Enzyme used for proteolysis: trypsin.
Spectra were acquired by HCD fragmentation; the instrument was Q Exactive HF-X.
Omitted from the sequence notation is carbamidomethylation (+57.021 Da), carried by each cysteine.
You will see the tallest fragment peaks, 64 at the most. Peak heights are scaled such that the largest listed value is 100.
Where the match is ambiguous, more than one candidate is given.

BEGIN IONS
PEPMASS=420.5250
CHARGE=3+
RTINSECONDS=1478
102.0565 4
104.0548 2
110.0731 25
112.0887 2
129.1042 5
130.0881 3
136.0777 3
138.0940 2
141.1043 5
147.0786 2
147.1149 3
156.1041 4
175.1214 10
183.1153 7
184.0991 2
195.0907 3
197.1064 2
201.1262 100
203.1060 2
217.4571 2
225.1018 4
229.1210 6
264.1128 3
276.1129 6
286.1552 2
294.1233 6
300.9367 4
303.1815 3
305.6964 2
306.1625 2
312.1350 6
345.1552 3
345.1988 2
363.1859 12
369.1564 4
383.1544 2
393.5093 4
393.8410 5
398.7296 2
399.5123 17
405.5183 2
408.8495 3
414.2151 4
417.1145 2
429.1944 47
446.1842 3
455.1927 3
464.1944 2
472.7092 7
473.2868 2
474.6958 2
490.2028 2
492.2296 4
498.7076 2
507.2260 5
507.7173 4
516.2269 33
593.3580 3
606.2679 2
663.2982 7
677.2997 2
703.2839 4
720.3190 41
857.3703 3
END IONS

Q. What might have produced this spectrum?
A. DLSSHGGNEGMR
Match probability: 99%

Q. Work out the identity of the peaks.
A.
102.0565 → imm(E)
104.0548 → imm(M)
110.0731 → imm(H)
112.0887 → imm(R-NH3)
175.1214 → y1
195.0907 → int HG
197.1064 → int SH-CO
201.1262 → a2
225.1018 → int SH
229.1210 → b2
294.1233 → int SSH-H2O
306.1625 → y2
312.1350 → int SSH
363.1859 → y3
369.1564 → int SSHG
429.1944 → y8²⁺
464.1944 → y9-NH3²⁺
472.7092 → y9²⁺
492.2296 → y4
507.2260 → y10-H2O²⁺
507.7173 → y10-NH3²⁺
516.2269 → y10²⁺
606.2679 → y5
663.2982 → y6
720.3190 → y7

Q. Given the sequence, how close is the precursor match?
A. The deviation from the calculated m/z of 420.5193 is +13.6 ppm.

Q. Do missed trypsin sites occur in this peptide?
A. No site was missed.